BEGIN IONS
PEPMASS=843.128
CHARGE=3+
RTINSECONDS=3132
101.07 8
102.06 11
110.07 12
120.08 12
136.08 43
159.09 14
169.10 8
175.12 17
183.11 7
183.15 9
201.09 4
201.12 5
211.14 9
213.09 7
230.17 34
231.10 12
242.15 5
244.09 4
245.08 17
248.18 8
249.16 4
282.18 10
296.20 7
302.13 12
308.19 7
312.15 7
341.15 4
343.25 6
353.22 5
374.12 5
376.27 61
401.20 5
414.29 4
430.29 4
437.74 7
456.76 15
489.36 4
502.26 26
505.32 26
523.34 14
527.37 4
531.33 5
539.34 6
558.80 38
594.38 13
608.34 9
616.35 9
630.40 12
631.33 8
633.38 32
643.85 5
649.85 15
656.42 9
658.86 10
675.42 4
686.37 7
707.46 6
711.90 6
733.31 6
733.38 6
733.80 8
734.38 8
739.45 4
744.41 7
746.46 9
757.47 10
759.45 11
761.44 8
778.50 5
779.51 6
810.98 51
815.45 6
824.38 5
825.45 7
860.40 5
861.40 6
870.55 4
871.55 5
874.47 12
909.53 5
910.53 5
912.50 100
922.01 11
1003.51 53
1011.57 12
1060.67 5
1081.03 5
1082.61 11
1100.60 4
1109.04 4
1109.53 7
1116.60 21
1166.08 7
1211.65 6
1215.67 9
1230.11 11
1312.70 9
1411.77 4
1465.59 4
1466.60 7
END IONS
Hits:
1) [TMT6plex]-SLTVEDEIVTEAVPALGYVHR [0.99]
Elemental formula: C110[13C]4H184N27[15N]O36
Share of listed intensity explained: 39%
Bond coverage: 16 of 20
Protein match: NADH-quinone oxidoreductase subunit D (DQK91_08940, A0A6P1ZI24)
Protein's organism: Oceanidesulfovibrio marinus
Specificity: one end was not made by the enzyme
Annotation: 102.06 = immonium E | 110.07 = immonium H | 136.08 = immonium Y | 175.12 = y1 | 230.17 = tag ion | 242.15 = int. ALG | 282.18 = int. PAL | 302.13 = int. TEA | 374.12 = int. EDE | 401.20 = int. VTEA | 430.29 = b2 | 456.76 = y8++ | 531.33 = b3 | 630.40 = b4 | 631.33 = y5 | 744.41 = y6 | 759.45 = b5 | 815.45 = y7 | 874.47 = b6 | 912.50 = y8 | 1003.51 = b7 | 1011.57 = y9 | 1082.61 = y10 | 1116.60 = b8 | 1211.65 = y11 | 1215.67 = b9 | 1312.70 = y12 | 1411.77 = y13

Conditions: The biological source of the sample is Oceanidesulfovibrio marinus. Experimental condition: run type: fraction series; strain: CS1; material: cells. Proteins were subjected to digestion with trypsin. How were the spectra acquired? On Q Exactive Plus, using HCD.